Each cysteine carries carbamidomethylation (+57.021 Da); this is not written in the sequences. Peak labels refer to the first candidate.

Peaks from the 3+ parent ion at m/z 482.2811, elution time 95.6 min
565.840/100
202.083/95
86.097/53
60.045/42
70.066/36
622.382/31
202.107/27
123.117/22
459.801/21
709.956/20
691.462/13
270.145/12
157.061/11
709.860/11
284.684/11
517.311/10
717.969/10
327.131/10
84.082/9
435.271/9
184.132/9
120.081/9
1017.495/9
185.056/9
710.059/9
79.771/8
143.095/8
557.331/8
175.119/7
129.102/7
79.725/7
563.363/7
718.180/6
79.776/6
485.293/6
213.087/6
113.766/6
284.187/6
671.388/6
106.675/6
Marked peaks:
565.840,y9^2+
202.083,b2
86.097,L/I immonium
60.045,a1
70.066,P immonium
622.382,y10^2+
459.801,y7^2+
691.462,y5
517.311,y8^2+
327.131,int PDN
84.082,K-17 immonium
435.271,y3
120.081,F immonium
185.056,b2-17
557.331,y9-17^2+
175.119,y1
563.363,y4
213.087,int PD
Best candidate: SNLPDNLKKLFR
Match probability: 99%
PTMs: none | Elemental formula: C65H109N19O18 | Explained intensity: 68% | Bonds covered: 8 of 11 | From protein: Cytoplasmic dynein 1 heavy chain 1 (DYNC1H1, Q14204) | Protein positions: 2026-2037 | Taxon: Homo sapiens | Measured neutral mass: 1443.821 Da | Stretches of unproven order: S1-N2, N6-L7, L10-F11

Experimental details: Organism of origin: Homo sapiens. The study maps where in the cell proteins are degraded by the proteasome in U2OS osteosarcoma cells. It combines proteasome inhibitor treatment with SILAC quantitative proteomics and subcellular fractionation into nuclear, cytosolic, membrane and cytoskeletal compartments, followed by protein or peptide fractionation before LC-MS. Experimental condition: strain: U2OS; material: cells; method: SILAC labelling, Q Exactive. Digestion enzyme: trypsin. Fragmentation by HCD.